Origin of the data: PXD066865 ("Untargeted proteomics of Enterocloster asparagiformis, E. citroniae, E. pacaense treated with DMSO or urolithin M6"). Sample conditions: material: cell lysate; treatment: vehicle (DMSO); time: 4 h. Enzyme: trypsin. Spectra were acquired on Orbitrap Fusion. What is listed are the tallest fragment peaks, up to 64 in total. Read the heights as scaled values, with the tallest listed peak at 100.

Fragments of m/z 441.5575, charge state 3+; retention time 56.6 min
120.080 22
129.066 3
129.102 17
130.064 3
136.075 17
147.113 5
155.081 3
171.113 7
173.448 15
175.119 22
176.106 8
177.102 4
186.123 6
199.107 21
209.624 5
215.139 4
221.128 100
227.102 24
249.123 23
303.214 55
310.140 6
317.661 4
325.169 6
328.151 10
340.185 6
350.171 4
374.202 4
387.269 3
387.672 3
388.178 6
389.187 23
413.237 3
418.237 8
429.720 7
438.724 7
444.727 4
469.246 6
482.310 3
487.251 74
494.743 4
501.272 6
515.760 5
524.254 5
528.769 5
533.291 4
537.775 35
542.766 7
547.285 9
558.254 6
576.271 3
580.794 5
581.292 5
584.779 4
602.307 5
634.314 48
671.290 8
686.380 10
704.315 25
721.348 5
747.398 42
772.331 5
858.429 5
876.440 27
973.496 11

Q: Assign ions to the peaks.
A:
mz,ion
175.12,y1 +R
303.21,y2 +K
418.24,y3 +D
209.62,y3++
547.29,y4 +E
634.31,y5 +S
317.66,y5++
747.40,y6 +I
374.20,y6++
876.44,y7 +E
438.72,y7++
973.50,y8 +P
487.25,y8++
325.17,y8+++
537.78,y9++ +T
249.12,b2 +TF
350.17,b3 +T
576.27,b5 +PE
858.43,y7-H2O
429.72,y7-H2O++
528.77,y9-H2O++
602.31,y10-H2O++
558.25,b5-H2O
221.13,a2
171.11,int TP-CO
199.11,int TP
227.10,int PE
310.14,int TPE-H2O
328.15,int TPE
340.19,int PEI
671.29,int PEISED
120.08,Imm-F

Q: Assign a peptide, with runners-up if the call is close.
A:
1) TFTPEISEDKR: 99%